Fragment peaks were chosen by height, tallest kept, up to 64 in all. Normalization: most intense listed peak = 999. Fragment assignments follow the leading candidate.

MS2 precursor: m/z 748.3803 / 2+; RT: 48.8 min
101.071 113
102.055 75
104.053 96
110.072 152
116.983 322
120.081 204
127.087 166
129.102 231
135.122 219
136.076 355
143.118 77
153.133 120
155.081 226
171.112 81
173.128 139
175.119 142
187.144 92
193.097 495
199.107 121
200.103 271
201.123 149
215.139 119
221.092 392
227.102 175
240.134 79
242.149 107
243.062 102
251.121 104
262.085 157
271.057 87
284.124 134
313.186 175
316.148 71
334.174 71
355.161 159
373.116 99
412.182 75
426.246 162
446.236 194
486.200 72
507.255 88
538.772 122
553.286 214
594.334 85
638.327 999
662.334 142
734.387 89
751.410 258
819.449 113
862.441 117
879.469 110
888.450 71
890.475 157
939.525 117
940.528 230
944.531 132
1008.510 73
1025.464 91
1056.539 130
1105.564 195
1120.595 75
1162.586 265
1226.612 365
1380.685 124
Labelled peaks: 638.33 = y5+; 193.10 = a2+; 221.09 = b2+; 136.08 = Imm-Y; 1162.59 = y10+; 751.41 = y6+; 135.12 = y1-H2O+; 553.29 = y9++; 1105.56 = y9+; 426.25 = y3+; 355.16 = int(PEQ); 284.12 = int(GPE); 153.13 = y1+; 862.44 = y7-NH3+; 101.07 = Imm-Q; 879.47 = y7+; 373.12 = int(PDC(cam)); 734.39 = y6-NH3+; 412.18 = int(GPEQ); 102.06 = Imm-E; 1008.51 = y8+; 486.20 = int(LPDC(cam)); 334.17 = b3+
Sequence: GYLGPEQLPDC(cam)LK(+6)
Estimated confidence: 99%
Formula: C60[13C]6H104N16O21S
Calculated mass: 1494.7484 Da
Precursor mass error: -1.6 ppm
Explained intensity: 45%
Bond coverage: 9 of 12
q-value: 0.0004
Source protein: Malate dehydrogenase, mitochondrial (Mdh2, P08249)
Protein positions: 79-91
Precursor neutral mass: 1494.746 Da

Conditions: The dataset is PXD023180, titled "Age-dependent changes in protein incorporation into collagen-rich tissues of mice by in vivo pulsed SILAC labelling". Origin (species): Mus musculus. The proteins were cleaved with trypsin. Note that fragmentation was by HCD.